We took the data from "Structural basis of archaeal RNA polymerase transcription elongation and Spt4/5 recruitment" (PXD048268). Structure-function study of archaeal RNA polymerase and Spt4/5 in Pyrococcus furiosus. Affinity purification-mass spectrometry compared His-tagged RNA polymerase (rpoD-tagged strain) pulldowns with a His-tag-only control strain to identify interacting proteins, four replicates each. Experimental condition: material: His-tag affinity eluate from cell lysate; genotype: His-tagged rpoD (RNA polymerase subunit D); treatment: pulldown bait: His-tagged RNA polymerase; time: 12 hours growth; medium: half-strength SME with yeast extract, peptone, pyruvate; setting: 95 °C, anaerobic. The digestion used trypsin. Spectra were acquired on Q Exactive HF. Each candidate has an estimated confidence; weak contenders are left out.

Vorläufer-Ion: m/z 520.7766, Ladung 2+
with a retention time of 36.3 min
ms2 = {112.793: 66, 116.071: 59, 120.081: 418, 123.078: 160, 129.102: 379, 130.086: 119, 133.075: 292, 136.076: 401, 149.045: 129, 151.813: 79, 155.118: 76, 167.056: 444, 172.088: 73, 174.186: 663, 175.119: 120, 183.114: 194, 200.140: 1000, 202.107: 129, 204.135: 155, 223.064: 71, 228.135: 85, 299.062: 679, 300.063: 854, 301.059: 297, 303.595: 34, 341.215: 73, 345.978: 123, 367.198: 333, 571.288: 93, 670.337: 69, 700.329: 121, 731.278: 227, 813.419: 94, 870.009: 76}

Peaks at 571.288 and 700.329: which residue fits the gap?
The peaks are 129.041 apart, matching glutamate (E) with residue mass 129.043.

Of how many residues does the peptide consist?
9 amino acid residues.

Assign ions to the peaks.
120.081  imm. F
129.102  y(1)-H2O
130.086  y(1)-NH3
136.076  imm. Y
200.140  a(2)
204.135  y(2)
228.135  b(2)
341.215  b(3)
367.198  y(3)
571.288  y(5)
700.329  y(6)
813.419  y(7)

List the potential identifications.
  NLLEGFYGK (secure, 99%)

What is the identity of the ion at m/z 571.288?
At m/z 571.288: y(5), corresponding to the last 5 residues (GFYGK), charge 1+.

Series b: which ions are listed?
b2 and b3.